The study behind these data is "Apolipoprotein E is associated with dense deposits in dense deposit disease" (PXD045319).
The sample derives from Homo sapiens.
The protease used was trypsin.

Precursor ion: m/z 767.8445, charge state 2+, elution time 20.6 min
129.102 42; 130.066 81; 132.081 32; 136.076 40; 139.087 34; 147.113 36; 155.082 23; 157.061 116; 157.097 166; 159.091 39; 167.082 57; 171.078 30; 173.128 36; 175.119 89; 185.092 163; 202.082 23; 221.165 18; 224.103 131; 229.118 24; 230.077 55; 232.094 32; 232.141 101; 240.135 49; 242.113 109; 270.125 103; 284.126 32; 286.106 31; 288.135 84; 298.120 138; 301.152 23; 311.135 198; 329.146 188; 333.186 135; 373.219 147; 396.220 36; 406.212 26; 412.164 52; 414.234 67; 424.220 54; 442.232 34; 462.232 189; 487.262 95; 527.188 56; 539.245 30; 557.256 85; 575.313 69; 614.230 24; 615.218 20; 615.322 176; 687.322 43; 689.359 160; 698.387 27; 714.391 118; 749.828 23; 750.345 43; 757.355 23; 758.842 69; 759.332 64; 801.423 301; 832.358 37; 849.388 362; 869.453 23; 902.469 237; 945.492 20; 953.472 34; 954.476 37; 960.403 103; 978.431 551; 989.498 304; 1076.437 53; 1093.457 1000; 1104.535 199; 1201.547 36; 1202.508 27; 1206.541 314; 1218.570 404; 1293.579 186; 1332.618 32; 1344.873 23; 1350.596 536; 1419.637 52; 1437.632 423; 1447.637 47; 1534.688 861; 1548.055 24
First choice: PSGSIDEC[Carbamidomethyl]NIETGR [0.99]
Formula: C60H99N19O26S | Monoisotopic mass: 1533.6729 Da | Error: +1.0 ppm | Matched intensity: 63% | Backbone bonds with an ion: 13 of 13 | From protein: Laminin subunit gamma-1 (LAMC1, P11047) | Protein positions: 449-462 | Organism: Homo sapiens | Cleavage: one end was not made by the enzyme
Ions assigned:
* 157.10 = a2
* 167.08 = b2-H2O
* 175.12 = y1
* 185.09 = b2
* 224.10 = b3-H2O
* 229.12 = internal-ID
* 232.09 = internal-SGS
* 232.14 = y2
* 242.11 = b3
* 301.15 = a4
* 311.14 = b4-H2O
* 329.15 = b4
* 333.19 = y3
* 414.23 = a5
* 424.22 = b5-H2O
* 442.23 = b5
* 462.23 = y4
* 539.25 = b6-H2O
* 557.26 = b6
* 575.31 = y5
* 689.36 = y6
* 758.84 = precursor-H2O++
* 759.33 = precursor-NH3++
* 832.36 = y7-NH3
* 849.39 = y7
* 978.43 = y8
* 1076.44 = y9-NH3
* 1093.46 = y9
* 1202.51 = b11
* 1206.54 = y10
* 1293.58 = y11
* 1350.60 = y12
* 1437.63 = y13
* 1534.69 = precursor